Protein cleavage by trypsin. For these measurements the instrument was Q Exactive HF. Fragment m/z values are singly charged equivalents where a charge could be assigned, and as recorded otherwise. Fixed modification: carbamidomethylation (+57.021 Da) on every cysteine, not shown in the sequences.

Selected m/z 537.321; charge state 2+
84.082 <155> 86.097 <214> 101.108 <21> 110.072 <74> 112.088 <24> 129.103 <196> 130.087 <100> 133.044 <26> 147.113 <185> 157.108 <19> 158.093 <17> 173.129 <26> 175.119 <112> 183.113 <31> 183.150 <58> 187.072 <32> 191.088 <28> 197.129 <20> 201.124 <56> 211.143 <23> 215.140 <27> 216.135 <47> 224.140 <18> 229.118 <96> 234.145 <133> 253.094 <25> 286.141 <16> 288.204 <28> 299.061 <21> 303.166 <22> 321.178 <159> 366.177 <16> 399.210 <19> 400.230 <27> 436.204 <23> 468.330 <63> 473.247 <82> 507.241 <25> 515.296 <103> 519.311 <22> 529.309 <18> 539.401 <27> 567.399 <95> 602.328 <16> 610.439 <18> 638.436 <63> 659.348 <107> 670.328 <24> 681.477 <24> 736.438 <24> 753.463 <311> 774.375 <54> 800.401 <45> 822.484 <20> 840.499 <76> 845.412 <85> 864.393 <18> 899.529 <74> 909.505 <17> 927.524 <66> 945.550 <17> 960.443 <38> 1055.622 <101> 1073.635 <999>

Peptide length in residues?
It has 10 residues.

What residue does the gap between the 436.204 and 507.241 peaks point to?
The peaks are 71.037 apart, matching alanine (A) with residue mass 71.037.

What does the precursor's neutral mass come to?
1072.627 Da; that is (m/z − 1.00728) times 2.

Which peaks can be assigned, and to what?
mz,ion
147.113,y1 +K
234.145,y2 +S
321.178,y3 +S
436.204,y4 +D
507.241,y5 +A
468.330,b4
567.399,b5 +V
638.436,b6 +A
753.463,b7 +D
840.499,b8 +S
927.524,b9 +S
129.103,y1-H2O
130.087,y1-NH3
216.135,y2-H2O
303.166,y3-H2O
899.529,y9-H2O
736.438,b7-NH3
822.484,b8-H2O
539.401,a5
610.439,a6
1073.635,p
286.141,int. VAD
84.082,imm. K-NH3
86.097,imm. L/I
101.108,imm. K
112.088,imm. R-NH3

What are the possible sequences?
  RVVLVADSSK | confident

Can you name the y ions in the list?
y1, y2, y3, y4 and y5.